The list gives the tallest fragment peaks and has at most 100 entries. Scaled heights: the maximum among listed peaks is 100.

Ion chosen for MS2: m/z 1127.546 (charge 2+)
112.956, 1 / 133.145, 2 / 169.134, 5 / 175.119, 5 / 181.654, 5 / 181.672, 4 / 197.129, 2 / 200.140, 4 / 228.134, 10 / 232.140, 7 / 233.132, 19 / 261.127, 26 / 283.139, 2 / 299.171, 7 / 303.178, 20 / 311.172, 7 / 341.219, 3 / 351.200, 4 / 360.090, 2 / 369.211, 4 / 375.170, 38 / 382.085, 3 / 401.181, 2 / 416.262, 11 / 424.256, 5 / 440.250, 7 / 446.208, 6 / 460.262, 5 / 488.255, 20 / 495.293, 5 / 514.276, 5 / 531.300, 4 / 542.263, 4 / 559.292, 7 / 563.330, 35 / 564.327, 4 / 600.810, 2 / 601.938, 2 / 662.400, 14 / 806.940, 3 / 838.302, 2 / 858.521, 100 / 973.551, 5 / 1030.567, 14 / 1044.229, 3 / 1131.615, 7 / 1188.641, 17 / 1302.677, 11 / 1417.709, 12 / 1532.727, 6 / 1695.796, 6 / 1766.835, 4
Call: M(ox)INLAYDDNGTGDPVVFIAGR
Probability: 99%
PTMs: oxidation on M1
Formula: C98H152N26O33S
Calculated mass: 2253.0736 Da
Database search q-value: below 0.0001
Protein's organism: Mycobacterium tuberculosis
Measured neutral mass: 2253.077 Da
Fragment annotation: 175.119 (y1+); 232.140 (y2+); 303.178 (y3+); 416.262 (y4+); 563.330 (y5+); 662.400 (y6+); 858.521 (y8+); 973.551 (y9+); 1030.567 (y10+); 1131.615 (y11+); 1188.641 (y12+); 1302.677 (y13+); 1417.709 (y14+); 1532.727 (y15+); 1695.796 (y16+); 1766.835 (y17+); 261.127 (b2+); 375.170 (b3+); 488.255 (b4+); 559.292 (b5+); 197.129 (b2-CH4SO+); 311.172 (b3-CH4SO+); 424.256 (b4-CH4SO+); 495.293 (b5-CH4SO+); 542.263 (b5-NH3+); 233.132 (a2+); 460.262 (a4+); 531.300 (a5+); 200.140 (int(IN-CO)); 228.134 (int(IN)); 299.171 (int(NLA)); 341.219 (int(INL))

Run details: The sample analysed here came from Mycobacterium tuberculosis H37Rv. Protein digestion was performed with trypsin. Spectra from Orbitrap Eclipse.